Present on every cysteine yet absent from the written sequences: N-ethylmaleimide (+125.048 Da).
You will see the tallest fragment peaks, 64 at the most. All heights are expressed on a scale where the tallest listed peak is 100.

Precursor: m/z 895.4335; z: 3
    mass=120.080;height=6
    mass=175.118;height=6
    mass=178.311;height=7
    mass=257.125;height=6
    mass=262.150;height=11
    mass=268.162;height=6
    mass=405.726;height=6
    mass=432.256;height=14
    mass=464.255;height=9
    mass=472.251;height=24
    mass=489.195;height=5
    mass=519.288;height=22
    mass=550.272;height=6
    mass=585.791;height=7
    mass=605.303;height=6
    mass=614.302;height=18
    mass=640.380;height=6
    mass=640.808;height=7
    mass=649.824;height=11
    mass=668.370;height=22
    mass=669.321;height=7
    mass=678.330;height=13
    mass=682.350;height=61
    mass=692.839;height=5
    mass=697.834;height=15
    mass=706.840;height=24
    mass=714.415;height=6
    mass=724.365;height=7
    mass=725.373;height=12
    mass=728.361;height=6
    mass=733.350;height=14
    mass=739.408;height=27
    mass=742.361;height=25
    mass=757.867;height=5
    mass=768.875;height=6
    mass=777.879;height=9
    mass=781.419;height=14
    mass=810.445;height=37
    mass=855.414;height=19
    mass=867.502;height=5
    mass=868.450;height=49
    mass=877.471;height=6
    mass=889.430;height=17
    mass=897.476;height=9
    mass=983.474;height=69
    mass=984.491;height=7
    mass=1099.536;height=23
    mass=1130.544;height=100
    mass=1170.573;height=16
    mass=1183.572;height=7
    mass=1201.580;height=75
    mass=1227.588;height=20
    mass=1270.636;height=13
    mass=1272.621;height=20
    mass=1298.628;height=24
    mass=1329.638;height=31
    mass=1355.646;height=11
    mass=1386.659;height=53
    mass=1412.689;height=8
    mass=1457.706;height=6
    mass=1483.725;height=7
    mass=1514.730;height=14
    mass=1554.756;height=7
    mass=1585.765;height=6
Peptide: VRTDPVAASSDAGAGGAAFDSVYSGLSR
Posterior probability: 99%
Modified residues: none
Formula: C113H178N34O42
Explained intensity: 91%
Cleavages seen: 21 of 27
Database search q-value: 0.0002
Observed mass: 2683.279 Da
Stretches of unproven order: V1-D4, P5-V6, S10-D11, G25-L26
Labelled peaks:
175.118 → y1
262.150 → y2
432.256 → y4
519.288 → y5
682.350 → y6
781.419 → y7
868.450 → y8
983.474 → y9
1130.544 → y10
1201.580 → y11
1272.621 → y12
1329.638 → y13
1386.659 → y14
1457.706 → y15
1514.730 → y16
757.867 → y16^2
1585.765 → y17
472.251 → b4
668.370 → b6
739.408 → b7
810.445 → b8
405.726 → b8^2
897.476 → b9
1099.536 → b11
550.272 → b11^2
1170.573 → b12
585.791 → b12^2
1227.588 → b13
614.302 → b13^2
1298.628 → b14
649.824 → b14^2
1355.646 → b15
678.330 → b15^2
1412.689 → b16
706.840 → b16^2
1483.725 → b17
742.361 → b17^2
1554.756 → b18
777.879 → b18^2
1183.572 → y11-18
120.080 → b2-17^2
640.808 → b14-18^2
669.321 → b15-18^2
697.834 → b16-18^2
733.350 → b17-18^2
768.875 → b18-18^2
640.380 → a6
1270.636 → a14
889.430 → p-18^3
257.125 → int(AGAG)

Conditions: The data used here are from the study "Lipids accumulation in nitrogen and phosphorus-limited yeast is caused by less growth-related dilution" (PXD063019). Organisms in this study: Yarrowia lipolytica and Rhodotorula toruloides. Experimental condition: strain: IFO0880; material: cells; method: label-free data-dependent acquisition, Orbitrap Fusion Lumos. The protein sample was treated with trypsin for digestion. The method of fragmentation was HCD.